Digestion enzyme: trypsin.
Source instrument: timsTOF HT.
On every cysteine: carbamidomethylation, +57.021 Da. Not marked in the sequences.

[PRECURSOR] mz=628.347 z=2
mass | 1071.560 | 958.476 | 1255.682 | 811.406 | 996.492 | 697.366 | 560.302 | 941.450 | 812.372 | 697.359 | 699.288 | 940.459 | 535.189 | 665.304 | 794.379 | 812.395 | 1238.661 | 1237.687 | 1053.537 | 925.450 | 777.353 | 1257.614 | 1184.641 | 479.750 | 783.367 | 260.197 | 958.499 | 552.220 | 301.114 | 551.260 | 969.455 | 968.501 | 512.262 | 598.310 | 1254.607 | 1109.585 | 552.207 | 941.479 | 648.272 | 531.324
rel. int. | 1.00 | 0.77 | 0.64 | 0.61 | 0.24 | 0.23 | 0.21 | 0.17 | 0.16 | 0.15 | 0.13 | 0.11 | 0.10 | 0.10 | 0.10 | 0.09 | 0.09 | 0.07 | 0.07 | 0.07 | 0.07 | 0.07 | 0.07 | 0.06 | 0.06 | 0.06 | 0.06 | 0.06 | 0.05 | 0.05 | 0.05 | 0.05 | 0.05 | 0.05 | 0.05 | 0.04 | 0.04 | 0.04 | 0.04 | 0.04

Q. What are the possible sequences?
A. AILFNHNGEIK
Estimated confidence: confident

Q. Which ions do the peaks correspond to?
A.
ion	m/z
y2	260.197
y5	560.302
y6	697.359
y7	811.406
y8	958.476
y9	1071.560
y10	1184.641
b9	996.492
b10	1109.585
y7-NH3	794.379
y8-H2O	940.459
y8-NH3	941.450
a9	968.501
prec	1255.682
internal-NGE	301.114
internal-LFNH	512.262

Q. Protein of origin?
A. Glycerol kinase (glpK, A0A3M7TBV5), residues 18 to 28.